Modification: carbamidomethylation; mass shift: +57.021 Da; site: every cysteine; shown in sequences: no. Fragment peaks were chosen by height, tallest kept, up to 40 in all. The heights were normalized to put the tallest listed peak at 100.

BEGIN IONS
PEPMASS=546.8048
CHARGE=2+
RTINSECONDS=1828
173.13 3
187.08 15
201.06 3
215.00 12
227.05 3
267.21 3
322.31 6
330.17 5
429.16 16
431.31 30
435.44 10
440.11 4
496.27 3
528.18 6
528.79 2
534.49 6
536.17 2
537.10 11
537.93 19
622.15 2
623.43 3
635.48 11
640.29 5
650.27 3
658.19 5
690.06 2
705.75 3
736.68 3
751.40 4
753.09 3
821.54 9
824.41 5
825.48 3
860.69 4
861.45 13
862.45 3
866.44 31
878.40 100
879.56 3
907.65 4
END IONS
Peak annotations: 322.31: y2 | 435.44: y3 | 534.49: y4 | 635.48: y5 | 821.54: y7 | 878.40: y8 | 215.00: b2 | 860.69: y8-H2O | 861.45: y8-NH3 | 640.29: b7-H2O | 187.08: a2 | 537.93: parent-H2O^2 | 862.45: y8-NH3 iso1 | 879.56: y8 iso1
Proposed peptide: TLGGETVLFR - confident, 99%
Elemental formula: C49H81N13O15
Calculated mass: 1091.5975 Da
Precursor error: -2.3 ppm
Explained intensity: 57%
Bond coverage: 6 of 9
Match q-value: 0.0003
Order taken from the database: T1-L2, G4-E5, F9-R10

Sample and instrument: Organisms in this study: Acetobacterium wieringae and Anaerotignum neopropionicum DSM 3847. Experimental condition: strain: Acetobacterium wieringae strain JM + Anaerotignum neopropionicum DSM 3847; material: cell pellet; treatment: carbon monoxide with 20 mM acetate; medium: basal medium with 1 mM formate, 0.1 g/L yeast extract, 20 mM acetate, CO/N2/CO2 (50:30:20) headspace; time: day 4; extract: SDS lysate, in-gel trypsin digest; fraction: gel slice 1. Enzyme used for proteolysis: trypsin. Spectra were acquired by CID fragmentation; the instrument was LTQ Orbitrap. Fragment tolerance: 0.5 m/z.